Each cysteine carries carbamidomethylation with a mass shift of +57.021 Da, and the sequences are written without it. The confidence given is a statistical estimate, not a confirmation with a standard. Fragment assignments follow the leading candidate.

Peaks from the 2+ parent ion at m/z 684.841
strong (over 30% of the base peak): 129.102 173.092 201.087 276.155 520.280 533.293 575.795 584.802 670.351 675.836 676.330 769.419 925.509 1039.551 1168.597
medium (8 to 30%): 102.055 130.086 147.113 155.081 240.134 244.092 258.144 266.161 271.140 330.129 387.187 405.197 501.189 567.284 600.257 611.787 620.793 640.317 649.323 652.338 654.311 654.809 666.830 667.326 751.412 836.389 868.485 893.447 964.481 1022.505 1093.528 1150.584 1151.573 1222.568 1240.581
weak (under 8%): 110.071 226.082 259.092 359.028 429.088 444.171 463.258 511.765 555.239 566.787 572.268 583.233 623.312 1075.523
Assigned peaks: 102.055 [Imm-E], 110.071 [Imm-H], 129.102 [y1-H2O], 130.086 [y1-NH3], 147.113 [y1], 173.092 [a2], 201.087 [b2], 226.082 [EN-H2O internal], 244.092 [EN internal], 258.144 [y2-H2O], 259.092 [EE internal], 266.161 [HK internal], 271.140 [NGV internal], 276.155 [y2], 330.129 [b3], 387.187 [y3-H2O], 405.197 [y3], 444.171 [b4], 463.258 [y8 2+], 501.189 [b5], 511.765 [y9-NH3 2+], 520.280 [y9 2+], 533.293 [y4], 572.268 [a6], 575.795 [y10-H2O 2+], 583.233 [b6-NH3], 584.802 [y10 2+], 600.257 [b6], 611.787 [b11 2+], 640.317 [y11-H2O 2+], 649.323 [y11 2+], 652.338 [y5-H2O], 670.351 [y5], 675.836 [p-H2O 2+], 676.330 [p-NH3 2+], 751.412 [y6-H2O], 769.419 [y6], 836.389 [b8], 868.485 [y7], 925.509 [y8], 964.481 [b9], 1039.551 [y9], 1075.523 [b10-H2O], 1093.528 [b10], 1150.584 [y10-H2O], 1151.573 [y10-NH3], 1168.597 [y10], 1222.568 [b11]
Leading candidate: AEENGVVHKEEK, confident
PTMs: none
Explained intensity: 89%
Bonds covered: 11 of 11
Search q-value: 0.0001
Observed mass: 1367.667 Da
Order not shown by the fragments: none

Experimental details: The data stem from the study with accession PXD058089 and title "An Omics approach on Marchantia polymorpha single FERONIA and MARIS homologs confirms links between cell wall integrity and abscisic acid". Sample organism: Marchantia polymorpha. Conditions of this sample: run type: fraction series; material: thallus with rhizoids; pooled conditions: Tak-1, Tak-2, Mpfer-1, Mpmri-1; extract: strong cation exchange fractionation; fraction: SCX fraction 7. Cleaved with trypsin. Acquisition details: instrument Q Exactive Plus, fragmentation HCD.